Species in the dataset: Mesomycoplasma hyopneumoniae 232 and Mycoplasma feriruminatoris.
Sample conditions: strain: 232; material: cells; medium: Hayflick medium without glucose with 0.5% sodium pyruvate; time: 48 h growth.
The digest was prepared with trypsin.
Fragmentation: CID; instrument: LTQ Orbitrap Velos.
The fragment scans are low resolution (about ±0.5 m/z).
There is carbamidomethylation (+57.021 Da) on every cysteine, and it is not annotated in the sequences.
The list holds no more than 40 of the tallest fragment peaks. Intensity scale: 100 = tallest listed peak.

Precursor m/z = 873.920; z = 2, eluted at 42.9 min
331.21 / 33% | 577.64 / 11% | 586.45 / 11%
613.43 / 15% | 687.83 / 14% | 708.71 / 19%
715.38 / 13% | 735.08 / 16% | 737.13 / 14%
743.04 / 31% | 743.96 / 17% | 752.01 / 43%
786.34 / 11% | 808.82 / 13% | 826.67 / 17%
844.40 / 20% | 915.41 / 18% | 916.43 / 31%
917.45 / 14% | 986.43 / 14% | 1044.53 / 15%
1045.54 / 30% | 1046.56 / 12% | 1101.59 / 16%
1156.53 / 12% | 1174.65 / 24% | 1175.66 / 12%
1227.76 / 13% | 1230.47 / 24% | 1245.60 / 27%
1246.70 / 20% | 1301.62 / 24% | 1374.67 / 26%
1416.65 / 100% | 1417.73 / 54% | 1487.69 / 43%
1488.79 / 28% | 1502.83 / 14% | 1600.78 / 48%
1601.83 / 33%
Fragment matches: 331.21 = y3 +ALK, 916.43 = y8, 1045.54 = y9 +E, 1174.65 = y10 +E, 1245.60 = y11 +A, 1374.67 = y12 +E, 687.83 = y12++, 1502.83 = y13 +Q, 752.01 = y13++, 1101.59 = b9, 1230.47 = b10 +E, 1301.62 = b11 +A, 1416.65 = b12 +D, 1487.69 = b13 +A, 1600.78 = b14 +L, 1156.53 = y10-H2O, 743.04 = y13-H2O++, 917.45 = y8 isotope, 1046.56 = y9 isotope, 1175.66 = y10 isotope, 1246.70 = y11 isotope, 1417.73 = b12 isotope, 1488.79 = b13 isotope, 1601.83 = b14 isotope
Peptide: MIQEAEENREADALK
Match confidence: 99%
Theoretical neutral mass: 1745.8254 Da; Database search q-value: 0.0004; Protein: Chaperone protein DnaK (dnaK, Q49539); Protein positions: 487-501; Observed mass: 1745.825 Da; Stretches of unproven order: M1-I2, N8-R9